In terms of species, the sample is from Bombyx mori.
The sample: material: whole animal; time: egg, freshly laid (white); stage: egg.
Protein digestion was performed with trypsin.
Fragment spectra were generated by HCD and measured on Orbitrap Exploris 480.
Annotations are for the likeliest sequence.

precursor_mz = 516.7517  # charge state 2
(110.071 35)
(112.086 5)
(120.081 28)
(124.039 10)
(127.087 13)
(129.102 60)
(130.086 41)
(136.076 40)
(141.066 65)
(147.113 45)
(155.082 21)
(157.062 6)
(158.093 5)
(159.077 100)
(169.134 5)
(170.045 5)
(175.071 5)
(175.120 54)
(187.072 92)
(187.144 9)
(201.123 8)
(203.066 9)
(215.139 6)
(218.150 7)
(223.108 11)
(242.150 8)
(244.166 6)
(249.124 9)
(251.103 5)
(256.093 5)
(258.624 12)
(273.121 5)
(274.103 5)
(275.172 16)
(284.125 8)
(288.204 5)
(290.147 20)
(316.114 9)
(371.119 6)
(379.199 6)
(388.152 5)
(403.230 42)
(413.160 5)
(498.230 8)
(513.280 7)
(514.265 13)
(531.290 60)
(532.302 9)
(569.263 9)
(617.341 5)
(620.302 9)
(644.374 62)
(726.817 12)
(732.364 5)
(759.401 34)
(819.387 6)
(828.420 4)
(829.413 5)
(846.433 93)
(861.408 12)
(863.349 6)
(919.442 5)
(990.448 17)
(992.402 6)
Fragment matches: y1 at 175.12, y2 at 290.15, y3 at 403.23, y4 at 531.29, y5 at 644.37, y6 at 759.40, y7 at 846.43, b2 at 187.07, b3 at 274.10, y1-NH3 at 158.09, y2-NH3 at 273.12, y4-H2O at 513.28, y4-NH3 at 514.27, y7-H2O at 828.42, y7-NH3 at 829.41, b3-H2O at 256.09, b4-H2O at 371.12, a2 at 159.08, int. SD-CO at 175.07, int. SD at 203.07, int. LQ at 242.15, immonium R-NH3 at 112.09
Candidate: GESDLQLDR
Est. probability: 99%
Formula: C41H69N13O18
Calculated mass: 1031.4884 Da
Explained intensity: 51%
Protein's organism: Bombyx mori
Precursor neutral mass: 1031.489 Da
Stretches of unproven order: G1-E2